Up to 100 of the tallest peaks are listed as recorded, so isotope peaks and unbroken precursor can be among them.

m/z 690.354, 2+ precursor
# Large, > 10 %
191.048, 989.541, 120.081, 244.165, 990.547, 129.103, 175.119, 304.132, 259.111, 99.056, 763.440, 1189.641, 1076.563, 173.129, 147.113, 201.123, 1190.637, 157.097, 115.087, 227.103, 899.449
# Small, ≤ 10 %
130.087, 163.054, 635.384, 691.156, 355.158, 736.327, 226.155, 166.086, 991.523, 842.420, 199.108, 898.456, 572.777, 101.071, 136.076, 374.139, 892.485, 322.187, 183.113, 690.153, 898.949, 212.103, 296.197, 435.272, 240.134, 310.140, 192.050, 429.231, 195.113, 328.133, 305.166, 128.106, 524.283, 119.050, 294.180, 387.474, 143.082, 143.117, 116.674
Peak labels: 101.071 immonium Q, 120.081 immonium F, 163.054 a1+, 173.129 internal-LS-CO, 175.119 y1+, 183.113 internal-LS-H2O, 191.048 b1+, 192.050 b1+ isotope, 199.108 internal-PE-CO, 201.123 internal-LS, 227.103 internal-PE, 240.134 b2-CH4SO+, 304.132 b2+, 305.166 y2-NH3+, 322.187 y2+, 355.158 internal-PEQ, 435.272 y3+, 635.384 y5+, 763.440 y6+, 892.485 y7+, 989.541 y8+, 990.547 y8+ isotope, 1076.563 y9+, 1189.641 y10+, 1190.637 y10+ isotope
Peptide call: (+43.01)-M(+15.99)LSPEQTVIFR (0.99)
PTMs: carbamylation on the N-terminus and oxidation on M1; Elemental formula: C60H98N16O19S; Explained intensity: 62%; Protein: von Willebrand factor A domain-containing protein 5A (VWA5A, O00534); Taxon: Homo sapiens; Precursor neutral mass: 1378.693 Da; Order not fixed by the main ion series: T7-V8

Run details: Sample organism: Homo sapiens. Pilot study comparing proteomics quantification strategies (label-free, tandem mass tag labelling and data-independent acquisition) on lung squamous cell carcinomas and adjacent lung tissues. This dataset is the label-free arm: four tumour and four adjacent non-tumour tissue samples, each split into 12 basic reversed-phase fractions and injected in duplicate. Conditions of this sample: material: lung tissue; clinical group: lung squamous cell carcinoma tumor; method: label-free LC-MS/MS, Q Exactive, basic reversed-phase fractionation; fraction: bRPLC fraction 01. Digested with trypsin. MS/MS fragmentation: HCD.